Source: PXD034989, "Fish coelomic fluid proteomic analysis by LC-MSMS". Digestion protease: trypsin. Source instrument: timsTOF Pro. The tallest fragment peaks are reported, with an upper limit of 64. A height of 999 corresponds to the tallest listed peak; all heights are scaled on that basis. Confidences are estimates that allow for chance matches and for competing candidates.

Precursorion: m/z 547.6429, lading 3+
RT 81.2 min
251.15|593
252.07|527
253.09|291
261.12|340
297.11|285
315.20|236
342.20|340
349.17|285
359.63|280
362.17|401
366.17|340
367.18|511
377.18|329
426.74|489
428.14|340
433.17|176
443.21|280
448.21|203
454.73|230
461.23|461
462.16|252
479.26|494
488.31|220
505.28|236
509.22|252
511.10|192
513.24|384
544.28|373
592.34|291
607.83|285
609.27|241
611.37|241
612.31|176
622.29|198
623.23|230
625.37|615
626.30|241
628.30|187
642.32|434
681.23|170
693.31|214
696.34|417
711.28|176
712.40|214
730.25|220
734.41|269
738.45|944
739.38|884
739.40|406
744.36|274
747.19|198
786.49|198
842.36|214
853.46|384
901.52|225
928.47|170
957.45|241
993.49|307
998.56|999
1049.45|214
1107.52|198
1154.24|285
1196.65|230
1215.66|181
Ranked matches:
#1 SLLIDTPYIHDILK, probable, 90%
Modifications: none | Calculated mass: 1639.9185 Da | Cleavages seen: 5 of 13 | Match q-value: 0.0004 | Order taken from the database: S1-I4, D5-P7, D11-K14
Ion assignments: y6 738.45 | y5 625.37 | y10++ 607.83 | y10-H2O 1196.65 | y7 901.52 | y4 488.31 | y12-NH3++ 712.40